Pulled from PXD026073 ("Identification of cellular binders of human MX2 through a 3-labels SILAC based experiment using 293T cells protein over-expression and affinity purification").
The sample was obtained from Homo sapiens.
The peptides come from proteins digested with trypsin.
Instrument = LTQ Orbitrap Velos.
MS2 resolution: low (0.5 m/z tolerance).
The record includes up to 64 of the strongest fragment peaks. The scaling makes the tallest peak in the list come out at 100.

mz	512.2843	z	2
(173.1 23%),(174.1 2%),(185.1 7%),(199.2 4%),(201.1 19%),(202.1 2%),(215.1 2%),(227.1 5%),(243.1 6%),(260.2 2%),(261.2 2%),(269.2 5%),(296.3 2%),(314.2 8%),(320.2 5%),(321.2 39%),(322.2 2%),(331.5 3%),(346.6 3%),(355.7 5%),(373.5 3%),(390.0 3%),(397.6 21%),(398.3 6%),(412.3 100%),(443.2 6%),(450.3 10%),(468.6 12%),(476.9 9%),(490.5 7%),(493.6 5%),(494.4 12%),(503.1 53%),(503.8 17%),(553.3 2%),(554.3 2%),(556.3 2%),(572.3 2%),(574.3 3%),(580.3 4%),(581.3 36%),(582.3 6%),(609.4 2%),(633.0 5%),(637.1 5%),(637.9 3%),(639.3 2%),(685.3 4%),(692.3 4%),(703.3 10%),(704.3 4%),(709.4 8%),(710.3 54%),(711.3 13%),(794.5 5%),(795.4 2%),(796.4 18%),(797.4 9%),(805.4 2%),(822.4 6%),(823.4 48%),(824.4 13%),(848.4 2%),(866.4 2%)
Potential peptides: {"SLLEMEK(+8)R(+10)": 0.99}
Formula: C30[13C]12H76N6[15N]6O14S
Calculated monoisotopic mass: 1022.5549 Da
Mass error: -0.9 ppm
Matched intensity: 71%
Backbone bonds with an ion: 7 of 7
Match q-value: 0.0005
Protein: Protein phosphatase 1 regulatory subunit 12A (PPP1R12A, O14974)
Residues: 978-985
Species: Homo sapiens
Order not fixed by the main ion series: none
Peak assignments: 412.3: y6²⁺ | 710.3: y5 | 503.1: precursor-H2O²⁺ | 823.4: y6 | 321.2: y2 | 581.3: y4 | 173.1: a2 | 201.1: b2 | 824.4: y6 isotope | 711.3: y5 isotope | 468.6: y7²⁺ | 450.3: y3 | 703.3: b6 | 314.2: b3 | 185.1: y1 | 443.2: b4 | 822.4: b7-NH3 | 582.3: y4 isotope | 355.7: y5²⁺ | 692.3: y5-H2O | 685.3: b6-H2O | 704.3: b6 isotope | 574.3: b5 | 805.4: y6-H2O | 556.3: b5-H2O